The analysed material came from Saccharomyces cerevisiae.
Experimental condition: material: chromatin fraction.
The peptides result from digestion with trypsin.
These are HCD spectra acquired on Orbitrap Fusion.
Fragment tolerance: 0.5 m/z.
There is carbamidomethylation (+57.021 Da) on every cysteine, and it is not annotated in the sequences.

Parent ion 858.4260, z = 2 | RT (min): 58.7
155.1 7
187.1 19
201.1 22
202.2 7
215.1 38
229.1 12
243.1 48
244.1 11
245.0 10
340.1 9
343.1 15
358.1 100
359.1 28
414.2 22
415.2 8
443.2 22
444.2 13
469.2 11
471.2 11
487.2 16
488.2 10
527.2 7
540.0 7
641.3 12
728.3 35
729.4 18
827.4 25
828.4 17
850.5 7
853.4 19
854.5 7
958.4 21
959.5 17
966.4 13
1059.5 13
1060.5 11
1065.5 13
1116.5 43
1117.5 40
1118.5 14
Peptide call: IEDIEGTMVSNLAGMK(+8)
Posterior probability: 99%
PTMs: a heavy SILAC label on K16
Elemental formula: C65[13C]6H122N16[15N]2O26S2
Monoisotopic mass: 1714.8361 Da
Bonds covered: 13 of 15
Precursor neutral mass: 1714.837 Da
Residues whose order the peaks leave open: I1-E2, G14-M15
Interpreted peaks: y1 155.1, y3 343.1, y4 414.2, y5 527.2, y6 641.3, y7 728.3, y8 827.4, y9 958.4, y10 1059.5, y11 1116.5, b2 243.1, b3 358.1, b4 471.2, b3-H2O 340.1, a2 215.1, a4 443.2, b3 iso1 359.1, y4 iso1 415.2, y7 iso1 729.4, y8 iso1 828.4, y10 iso1 1060.5